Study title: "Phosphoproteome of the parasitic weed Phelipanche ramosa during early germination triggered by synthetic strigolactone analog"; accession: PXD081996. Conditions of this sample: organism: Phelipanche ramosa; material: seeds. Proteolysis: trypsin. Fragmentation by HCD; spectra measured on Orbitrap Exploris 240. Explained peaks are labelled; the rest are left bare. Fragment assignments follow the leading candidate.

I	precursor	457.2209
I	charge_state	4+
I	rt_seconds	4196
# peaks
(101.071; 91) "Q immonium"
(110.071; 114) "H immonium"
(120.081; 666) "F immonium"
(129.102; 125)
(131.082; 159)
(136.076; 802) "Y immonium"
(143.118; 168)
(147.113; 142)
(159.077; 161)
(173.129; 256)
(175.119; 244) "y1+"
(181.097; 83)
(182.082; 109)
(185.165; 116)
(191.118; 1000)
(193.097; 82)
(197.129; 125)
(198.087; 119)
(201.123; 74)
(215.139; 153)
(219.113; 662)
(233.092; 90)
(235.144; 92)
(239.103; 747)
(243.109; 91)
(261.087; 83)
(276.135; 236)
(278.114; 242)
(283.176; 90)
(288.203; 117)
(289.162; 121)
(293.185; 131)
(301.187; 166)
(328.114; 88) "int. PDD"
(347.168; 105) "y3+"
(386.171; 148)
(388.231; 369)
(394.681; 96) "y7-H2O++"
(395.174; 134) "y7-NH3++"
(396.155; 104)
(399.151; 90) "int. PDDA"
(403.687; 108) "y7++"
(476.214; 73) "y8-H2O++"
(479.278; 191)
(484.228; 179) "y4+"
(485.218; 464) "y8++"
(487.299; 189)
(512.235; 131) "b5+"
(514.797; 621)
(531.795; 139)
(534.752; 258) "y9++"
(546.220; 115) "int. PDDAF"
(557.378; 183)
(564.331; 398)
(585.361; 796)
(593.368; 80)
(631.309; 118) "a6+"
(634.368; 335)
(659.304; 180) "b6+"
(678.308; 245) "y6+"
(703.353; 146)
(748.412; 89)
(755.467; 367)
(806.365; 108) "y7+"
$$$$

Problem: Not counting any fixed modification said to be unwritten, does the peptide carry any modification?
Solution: The answer is no.

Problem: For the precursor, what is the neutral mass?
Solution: The neutral mass is 1824.854 Da, from (m/z − 1.00728) × 4.

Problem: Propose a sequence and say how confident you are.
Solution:
1) LPDDAFVVYQGHHGDR (99%)

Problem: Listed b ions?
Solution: b5 and b6.